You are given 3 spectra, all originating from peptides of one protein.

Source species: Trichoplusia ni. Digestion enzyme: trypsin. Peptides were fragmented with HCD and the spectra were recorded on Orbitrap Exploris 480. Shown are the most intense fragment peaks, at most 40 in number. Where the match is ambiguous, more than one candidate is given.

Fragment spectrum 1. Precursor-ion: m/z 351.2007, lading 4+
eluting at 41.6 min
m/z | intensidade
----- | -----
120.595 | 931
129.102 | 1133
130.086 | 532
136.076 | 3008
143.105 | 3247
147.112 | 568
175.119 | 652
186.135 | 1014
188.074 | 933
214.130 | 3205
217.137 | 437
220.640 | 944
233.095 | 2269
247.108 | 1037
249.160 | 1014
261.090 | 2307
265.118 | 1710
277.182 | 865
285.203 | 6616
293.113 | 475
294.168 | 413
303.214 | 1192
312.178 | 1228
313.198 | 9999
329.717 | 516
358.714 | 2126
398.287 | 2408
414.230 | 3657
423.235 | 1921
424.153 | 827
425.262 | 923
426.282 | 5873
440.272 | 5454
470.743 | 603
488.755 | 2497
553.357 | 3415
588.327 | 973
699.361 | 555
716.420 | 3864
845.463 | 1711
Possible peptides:
1) [+57.0215]-RVLMEYIHRK [0.85]
Assignments:
y1-H2O: 129.102
y1-NH3: 130.086
Imm-Y: 136.076
y1: 147.112
a1: 186.135
b1: 214.130
y3^2: 220.640
ME-CO internal: 233.095
ME internal: 261.090
EY-CO internal: 265.118
y4^2: 277.182
a2: 285.203
EY internal: 293.113
HR internal: 294.168
y2: 303.214
b2: 313.198
y5^2: 358.714
a3: 398.287
y6-H2O^2: 414.230
y6^2: 423.235
MEY internal: 424.153
b3: 426.282
y3: 440.272
y7^2: 488.755
y4: 553.357
y5: 716.420
y6: 845.463

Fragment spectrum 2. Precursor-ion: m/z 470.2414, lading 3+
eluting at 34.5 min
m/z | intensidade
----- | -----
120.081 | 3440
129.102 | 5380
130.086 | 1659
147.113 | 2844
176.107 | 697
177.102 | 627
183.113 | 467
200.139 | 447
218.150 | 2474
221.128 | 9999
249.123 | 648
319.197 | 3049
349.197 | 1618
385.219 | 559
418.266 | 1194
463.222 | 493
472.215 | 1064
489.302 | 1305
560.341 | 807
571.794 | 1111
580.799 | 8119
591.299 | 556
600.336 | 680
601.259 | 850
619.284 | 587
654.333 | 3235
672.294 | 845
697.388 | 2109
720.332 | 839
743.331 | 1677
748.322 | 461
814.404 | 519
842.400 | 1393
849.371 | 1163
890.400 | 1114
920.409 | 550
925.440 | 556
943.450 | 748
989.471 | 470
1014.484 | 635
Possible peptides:
1) TFAREDEAAVTAK [0.99]
Assignments:
Imm-F: 120.081
y1-H2O: 129.102
y1-NH3: 130.086
y1: 147.113
y2-H2O: 200.139
y2: 218.150
a2: 221.128
b2: 249.123
y3: 319.197
y4: 418.266
ARED internal: 472.215
y5: 489.302
y6: 560.341
y11-H2O^2: 571.794
y11^2: 580.799
y12^2: 654.333
b6: 720.332
b7: 849.371
b8: 920.409

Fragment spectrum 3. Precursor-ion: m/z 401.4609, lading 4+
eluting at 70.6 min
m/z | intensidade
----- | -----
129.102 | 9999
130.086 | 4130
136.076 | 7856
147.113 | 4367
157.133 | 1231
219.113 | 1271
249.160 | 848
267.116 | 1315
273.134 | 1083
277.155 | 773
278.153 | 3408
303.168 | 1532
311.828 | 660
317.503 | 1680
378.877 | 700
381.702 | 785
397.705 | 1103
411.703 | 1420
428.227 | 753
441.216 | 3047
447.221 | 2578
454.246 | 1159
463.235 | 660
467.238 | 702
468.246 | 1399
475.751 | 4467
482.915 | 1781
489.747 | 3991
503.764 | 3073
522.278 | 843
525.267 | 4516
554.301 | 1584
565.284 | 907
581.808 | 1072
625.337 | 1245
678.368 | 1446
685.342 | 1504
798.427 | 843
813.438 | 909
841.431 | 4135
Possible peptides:
1) [+43.0058]-IDRHLYHALYMK [0.85]
Assignments:
a1: 129.102
y1-NH3: 130.086
Imm-Y: 136.076
y1: 147.113
LY-CO internal: 249.160
LY internal: 277.155
y2: 278.153
y6^2: 381.702
b3: 428.227
y3: 441.216
y7^2: 463.235
y11^3: 482.915
b7^2: 489.747
DRHL internal: 522.278
b8^2: 525.267
y4: 554.301
b4: 565.284
b9^2: 581.808
y5: 625.337
b5: 678.368
a6: 813.438
b6: 841.431

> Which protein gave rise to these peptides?
Ribosomal protein L19 (LOC113496638, A0A7E5VTX2).

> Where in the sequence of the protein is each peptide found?
IDRHLYHALYMK (115-126), RVLMEYIHRK (136-145), TFAREDEAAVTAK (187-199).

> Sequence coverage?
Of 200 residues, they cover 35 (18%).